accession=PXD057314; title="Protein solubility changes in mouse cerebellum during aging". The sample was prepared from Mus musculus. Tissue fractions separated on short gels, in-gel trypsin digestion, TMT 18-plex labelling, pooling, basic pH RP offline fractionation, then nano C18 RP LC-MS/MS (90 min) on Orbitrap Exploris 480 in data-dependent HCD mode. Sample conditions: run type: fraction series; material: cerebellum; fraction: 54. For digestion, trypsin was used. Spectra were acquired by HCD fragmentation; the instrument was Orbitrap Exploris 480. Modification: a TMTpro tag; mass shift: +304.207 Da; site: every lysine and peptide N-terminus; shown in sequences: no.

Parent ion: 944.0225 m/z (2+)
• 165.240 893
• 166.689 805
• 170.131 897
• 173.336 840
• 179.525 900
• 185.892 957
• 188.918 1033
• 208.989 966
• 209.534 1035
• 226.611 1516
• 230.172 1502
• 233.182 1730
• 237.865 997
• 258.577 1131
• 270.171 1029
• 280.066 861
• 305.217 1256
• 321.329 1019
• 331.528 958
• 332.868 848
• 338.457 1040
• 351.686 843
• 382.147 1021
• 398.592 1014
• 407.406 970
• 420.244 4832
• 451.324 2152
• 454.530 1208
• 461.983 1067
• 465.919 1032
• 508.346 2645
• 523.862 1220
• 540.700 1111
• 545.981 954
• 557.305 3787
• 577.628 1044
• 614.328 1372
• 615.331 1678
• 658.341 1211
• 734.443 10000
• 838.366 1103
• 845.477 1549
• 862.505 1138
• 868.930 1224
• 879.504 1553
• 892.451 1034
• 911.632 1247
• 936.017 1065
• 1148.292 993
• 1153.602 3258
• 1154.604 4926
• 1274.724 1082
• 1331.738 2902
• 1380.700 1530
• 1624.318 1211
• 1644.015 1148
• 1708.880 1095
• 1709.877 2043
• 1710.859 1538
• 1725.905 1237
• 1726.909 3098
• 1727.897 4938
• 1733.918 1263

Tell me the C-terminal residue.
Lysine, i.e. K.

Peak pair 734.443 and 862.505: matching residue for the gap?
The difference is 128.062, which corresponds to glutamine (Q), residue mass 128.059.

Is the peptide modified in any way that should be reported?
None to report.

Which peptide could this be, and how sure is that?
DHGPNSLQPEGK
Reliability: 99%

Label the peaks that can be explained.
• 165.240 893 ?
• 166.689 805 ?
• 170.131 897 ?
• 173.336 840 ?
• 179.525 900 ?
• 185.892 957 ?
• 188.918 1033 ?
• 208.989 966 ?
• 209.534 1035 ?
• 226.611 1516 ?
• 230.172 1502 ?
• 233.182 1730 ?
• 237.865 997 ?
• 258.577 1131 ?
• 270.171 1029 ?
• 280.066 861 ?
• 305.217 1256 tag ion
• 321.329 1019 ?
• 331.528 958 ?
• 332.868 848 ?
• 338.457 1040 ?
• 351.686 843 ?
• 382.147 1021 ?
• 398.592 1014 ?
• 407.406 970 ?
• 420.244 4832 b1
• 451.324 2152 y1
• 454.530 1208 ?
• 461.983 1067 ?
• 465.919 1032 ?
• 508.346 2645 y2
• 523.862 1220 ?
• 540.700 1111 ?
• 545.981 954 ?
• 557.305 3787 b2
• 577.628 1044 ?
• 614.328 1372 b3
• 615.331 1678 ?
• 658.341 1211 ?
• 734.443 10000 y4
• 838.366 1103 ?
• 845.477 1549 y5-17
• 862.505 1138 y5
• 868.930 1224 ?
• 879.504 1553 ?
• 892.451 1034 ?
• 911.632 1247 ?
• 936.017 1065 ?
• 1148.292 993 ?
• 1153.602 3258 b8
• 1154.604 4926 ?
• 1274.724 1082 ?
• 1331.738 2902 ?
• 1380.700 1530 ?
• 1624.318 1211 ?
• 1644.015 1148 ?
• 1708.880 1095 ?
• 1709.877 2043 ?
• 1710.859 1538 ?
• 1725.905 1237 ?
• 1726.909 3098 ?
• 1727.897 4938 ?
• 1733.918 1263 ?

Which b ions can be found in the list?
b1, b2, b3 and b8.

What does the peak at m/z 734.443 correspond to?
m/z 734.443: y4, the last 4 residues (PEGK), charge 1+.

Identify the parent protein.
Prospero homeobox protein 1 (Prox1, P48437), residues 335 to 346.

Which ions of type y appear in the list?
y1, y2, y4 and y5.